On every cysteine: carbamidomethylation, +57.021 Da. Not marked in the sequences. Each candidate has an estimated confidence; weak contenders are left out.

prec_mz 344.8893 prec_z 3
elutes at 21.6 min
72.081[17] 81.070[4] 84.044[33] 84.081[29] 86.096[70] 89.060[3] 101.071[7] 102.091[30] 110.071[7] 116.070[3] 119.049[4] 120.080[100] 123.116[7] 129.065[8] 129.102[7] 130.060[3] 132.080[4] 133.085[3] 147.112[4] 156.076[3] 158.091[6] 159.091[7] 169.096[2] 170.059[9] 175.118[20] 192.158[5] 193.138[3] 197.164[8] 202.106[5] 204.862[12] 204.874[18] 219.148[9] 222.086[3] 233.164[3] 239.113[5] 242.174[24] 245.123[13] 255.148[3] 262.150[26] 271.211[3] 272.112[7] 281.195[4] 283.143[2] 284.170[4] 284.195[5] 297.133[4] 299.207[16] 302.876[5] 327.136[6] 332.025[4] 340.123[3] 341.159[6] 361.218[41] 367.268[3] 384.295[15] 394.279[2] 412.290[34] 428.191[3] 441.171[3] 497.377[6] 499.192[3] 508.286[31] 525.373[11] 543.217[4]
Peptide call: KGIILFVSR (confidence 99%)
Modifications: none | Precursor error: -3.0 ppm | Matched intensity: 60% | Bonds covered: 6 of 8 | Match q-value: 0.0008 | Taxon: Mus musculus | Precursor neutral mass: 1031.646 Da
Peak assignments:
immonium F: 120.080
immonium L/I: 86.096
y3: 361.218
b4: 412.290
y4: 508.286
immonium K-NH3: 84.081
y2: 262.150
y1: 175.118
immonium V: 72.081
b3: 299.207
a4: 384.295
y2-NH3: 245.123
b5: 525.373
y1-NH3: 158.091
a5: 497.377
internal-GII: 284.195
b3-H2O: 281.195
a3: 271.211
b2-NH3: 169.096
b4-H2O: 394.279

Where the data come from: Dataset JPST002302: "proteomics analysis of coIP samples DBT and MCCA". The material is from Mus musculus. Sample details: genotype: wild type; treatment: anti-DBT antibody pull-down. Digest: trypsin. The mass spectrometer used was Q Exactive, with HCD as the fragmentation method.